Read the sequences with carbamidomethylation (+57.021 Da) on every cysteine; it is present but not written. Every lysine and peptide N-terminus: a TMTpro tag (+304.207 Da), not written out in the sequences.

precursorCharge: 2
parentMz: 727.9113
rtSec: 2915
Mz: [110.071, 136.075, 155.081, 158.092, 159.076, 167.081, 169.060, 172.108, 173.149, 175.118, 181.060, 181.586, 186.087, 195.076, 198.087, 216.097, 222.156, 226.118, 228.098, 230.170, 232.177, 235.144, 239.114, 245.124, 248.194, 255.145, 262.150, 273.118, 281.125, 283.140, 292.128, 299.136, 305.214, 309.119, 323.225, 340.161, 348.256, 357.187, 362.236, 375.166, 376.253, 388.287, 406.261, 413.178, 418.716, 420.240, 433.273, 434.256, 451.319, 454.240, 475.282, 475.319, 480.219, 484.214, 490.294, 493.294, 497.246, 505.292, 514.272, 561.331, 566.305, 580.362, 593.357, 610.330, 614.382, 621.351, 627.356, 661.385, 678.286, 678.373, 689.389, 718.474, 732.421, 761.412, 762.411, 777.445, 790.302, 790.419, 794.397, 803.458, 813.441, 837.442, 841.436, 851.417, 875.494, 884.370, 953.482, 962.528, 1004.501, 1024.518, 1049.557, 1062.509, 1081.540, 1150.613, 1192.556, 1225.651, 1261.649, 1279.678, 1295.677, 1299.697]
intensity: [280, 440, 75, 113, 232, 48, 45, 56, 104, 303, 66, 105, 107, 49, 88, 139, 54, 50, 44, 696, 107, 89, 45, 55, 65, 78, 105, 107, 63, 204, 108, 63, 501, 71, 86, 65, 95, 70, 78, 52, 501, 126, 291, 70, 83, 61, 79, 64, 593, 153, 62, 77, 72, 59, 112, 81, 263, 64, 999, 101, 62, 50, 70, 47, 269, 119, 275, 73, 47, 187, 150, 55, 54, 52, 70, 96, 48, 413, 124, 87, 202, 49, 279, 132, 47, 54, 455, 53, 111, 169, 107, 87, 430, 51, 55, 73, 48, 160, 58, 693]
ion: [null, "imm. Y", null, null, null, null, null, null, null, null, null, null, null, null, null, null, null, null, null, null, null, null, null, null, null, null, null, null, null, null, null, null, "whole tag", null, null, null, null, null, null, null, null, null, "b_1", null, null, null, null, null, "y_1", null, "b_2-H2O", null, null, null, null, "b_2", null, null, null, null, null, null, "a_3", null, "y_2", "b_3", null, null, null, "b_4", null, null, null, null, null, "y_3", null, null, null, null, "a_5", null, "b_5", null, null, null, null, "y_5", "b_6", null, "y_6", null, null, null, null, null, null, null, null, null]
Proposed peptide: TSQGYYK, 98%
Elemental formula: C54[13C]14H105N11[15N]4O19
Bond coverage: 6 of 6
Source protein: Procollagen galactosyltransferase 1 (Colgalt1, Q8K297)
Species: Mus musculus
Observed mass: 1453.808 Da
Peptide ends: one end was not made by the enzyme
Order taken from the database: none

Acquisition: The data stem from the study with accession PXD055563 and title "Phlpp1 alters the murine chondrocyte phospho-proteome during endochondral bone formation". The biological source of the sample is Mus musculus. Sample details: material: chondrocytes; extract: total protein (unenriched); fraction: 09. The digest was prepared with trypsin. Acquisition was done on Orbitrap Fusion Lumos.